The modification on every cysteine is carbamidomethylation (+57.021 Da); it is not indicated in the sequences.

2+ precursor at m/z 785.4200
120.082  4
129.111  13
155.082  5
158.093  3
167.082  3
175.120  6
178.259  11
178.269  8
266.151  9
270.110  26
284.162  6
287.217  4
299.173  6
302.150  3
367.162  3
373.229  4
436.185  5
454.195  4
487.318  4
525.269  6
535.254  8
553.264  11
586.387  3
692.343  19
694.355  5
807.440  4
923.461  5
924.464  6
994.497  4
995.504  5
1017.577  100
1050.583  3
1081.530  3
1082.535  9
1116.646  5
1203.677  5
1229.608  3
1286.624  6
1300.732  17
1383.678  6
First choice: PGDPSVPIIYQVER (high, 99%)
Modifications: none
Theoretical neutral mass: 1568.8199 Da
Error: +3.6 ppm
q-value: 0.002
Protein match: Acyl-CoA thioesterase 2 (tesB, Q2K366)
Residues: 73-86
Taxon: Rhizobium etli
Neutral mass: 1568.825 Da
Order taken from the database: P1-G2, P7-I8, Y10-E13
Fragment assignments: 155.082: b2, 158.093: y1-NH3, 175.120: y1, 266.151: int PSV-H2O, 270.110: b3, 284.162: int PSV, 367.162: b4, 436.185: b5-H2O, 454.195: b5, 525.269: a6, 535.254: b6-H2O, 553.264: b6, 694.355: y5, 807.440: y6, 1017.577: y8, 1116.646: y9, 1203.677: y10, 1300.732: y11

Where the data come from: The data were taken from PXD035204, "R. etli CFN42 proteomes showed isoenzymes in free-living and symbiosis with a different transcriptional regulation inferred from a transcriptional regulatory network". The sample was sourced from Rhizobium etli CFN 42. Sample details: strain: CFN42; material: bacteroids from root nodules; setting: symbiosis with Phaseolus vulgaris; time: 18 days post-inoculation. The proteins were cleaved with trypsin. Spectra were recorded on LTQ using HCD fragmentation.